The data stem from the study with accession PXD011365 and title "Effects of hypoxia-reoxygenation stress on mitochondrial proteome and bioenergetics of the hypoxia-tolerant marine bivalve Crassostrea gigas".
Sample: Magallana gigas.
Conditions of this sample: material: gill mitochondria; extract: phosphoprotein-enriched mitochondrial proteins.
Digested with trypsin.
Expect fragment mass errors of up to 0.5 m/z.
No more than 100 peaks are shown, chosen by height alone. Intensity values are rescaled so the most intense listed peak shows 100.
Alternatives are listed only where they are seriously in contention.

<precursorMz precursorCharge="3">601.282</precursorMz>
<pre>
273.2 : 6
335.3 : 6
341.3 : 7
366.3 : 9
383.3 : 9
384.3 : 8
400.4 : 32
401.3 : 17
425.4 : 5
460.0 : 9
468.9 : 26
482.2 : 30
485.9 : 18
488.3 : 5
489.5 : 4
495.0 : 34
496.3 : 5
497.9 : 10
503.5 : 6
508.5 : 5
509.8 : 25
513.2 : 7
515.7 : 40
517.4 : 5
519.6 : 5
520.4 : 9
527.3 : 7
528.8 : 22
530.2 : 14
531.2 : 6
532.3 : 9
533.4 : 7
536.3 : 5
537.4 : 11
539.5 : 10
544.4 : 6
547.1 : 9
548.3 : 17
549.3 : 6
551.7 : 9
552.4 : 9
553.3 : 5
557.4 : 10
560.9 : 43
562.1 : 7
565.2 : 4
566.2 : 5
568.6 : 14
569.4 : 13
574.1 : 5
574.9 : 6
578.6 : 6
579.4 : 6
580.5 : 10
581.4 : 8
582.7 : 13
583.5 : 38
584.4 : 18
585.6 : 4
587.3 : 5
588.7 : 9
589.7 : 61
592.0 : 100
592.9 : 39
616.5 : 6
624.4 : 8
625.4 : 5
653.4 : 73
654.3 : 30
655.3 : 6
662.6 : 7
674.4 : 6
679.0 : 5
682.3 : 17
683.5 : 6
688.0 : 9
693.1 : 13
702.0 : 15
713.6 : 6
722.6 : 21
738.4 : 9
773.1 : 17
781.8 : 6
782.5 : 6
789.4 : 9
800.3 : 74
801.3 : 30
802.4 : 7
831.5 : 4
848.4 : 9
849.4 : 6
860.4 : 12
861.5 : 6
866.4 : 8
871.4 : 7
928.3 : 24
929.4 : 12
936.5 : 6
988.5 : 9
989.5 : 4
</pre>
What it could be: {"WATHGEPSPTNSHPQR": "99%"}
Modified residues: none
Formula: C77H112N26O25
Matched intensity: 25%
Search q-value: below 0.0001
Measured neutral mass: 1800.824 Da
Annotated peaks: 400.4 (y(3)), 468.9 (y(8)++), 482.2 (b(9)++ or y(13)+++), 496.3 (b(4)), 515.7 (y(14)+++), 537.4 (y(4)), 539.5 (y(15)+++), 560.9 (y(10)++), 589.7 (b(11)++), 682.3 (b(6)), 683.5 (b(6) M+1), 702.0 (b(13)++), 722.6 (y(13)++), 738.4 (y(6)), 773.1 (y(14)++), 866.4 (b(8)), 936.5 (y(8))